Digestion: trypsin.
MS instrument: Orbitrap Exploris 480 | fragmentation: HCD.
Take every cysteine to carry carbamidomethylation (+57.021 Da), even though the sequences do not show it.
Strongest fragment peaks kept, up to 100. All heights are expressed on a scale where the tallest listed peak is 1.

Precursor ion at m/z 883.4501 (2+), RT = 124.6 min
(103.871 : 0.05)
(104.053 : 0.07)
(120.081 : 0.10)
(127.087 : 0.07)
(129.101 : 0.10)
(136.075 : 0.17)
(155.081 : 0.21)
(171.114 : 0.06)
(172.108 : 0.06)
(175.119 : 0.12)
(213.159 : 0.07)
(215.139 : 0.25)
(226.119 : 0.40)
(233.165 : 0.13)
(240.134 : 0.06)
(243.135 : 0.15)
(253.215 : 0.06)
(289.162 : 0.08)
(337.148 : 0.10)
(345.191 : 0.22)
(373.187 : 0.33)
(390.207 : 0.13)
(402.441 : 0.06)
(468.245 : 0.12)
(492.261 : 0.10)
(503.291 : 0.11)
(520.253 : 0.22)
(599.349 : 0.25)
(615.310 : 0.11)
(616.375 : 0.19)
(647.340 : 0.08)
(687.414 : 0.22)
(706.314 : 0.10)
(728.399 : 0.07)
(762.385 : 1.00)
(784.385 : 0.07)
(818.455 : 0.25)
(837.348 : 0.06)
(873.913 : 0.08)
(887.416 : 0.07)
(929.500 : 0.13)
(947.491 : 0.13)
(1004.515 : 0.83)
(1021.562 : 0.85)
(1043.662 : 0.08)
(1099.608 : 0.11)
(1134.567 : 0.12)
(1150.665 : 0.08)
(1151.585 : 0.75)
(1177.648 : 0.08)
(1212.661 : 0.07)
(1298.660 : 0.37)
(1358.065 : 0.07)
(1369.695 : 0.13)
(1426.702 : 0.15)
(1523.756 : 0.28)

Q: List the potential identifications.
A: LEPGAFFGEMALLTGGR, very high

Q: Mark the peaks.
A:
104.053,immonium M
120.081,immonium F
127.087,internal-PG-CO
155.081,internal-PG
175.119,y1
215.139,a2
226.119,internal-PGA
243.135,b2
289.162,y3
373.187,y4-NH3
390.207,y4
468.245,b5
503.291,y5
520.253,internal-PGAFF
599.349,y6-NH3
615.310,b6
616.375,y6
687.414,y7
762.385,b7
818.455,y8
929.500,y9-H2O
947.491,y9
1004.515,y10
1134.567,y11-NH3
1151.585,y11
1298.660,y12
1369.695,y13
1426.702,y14
1523.756,y15

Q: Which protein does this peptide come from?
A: Cation efflux transmembrane transport protein (RL4307, Q1MB88, Rhizobium johnstonii), residues 507 to 523; number of other genes with the same peptide: 9.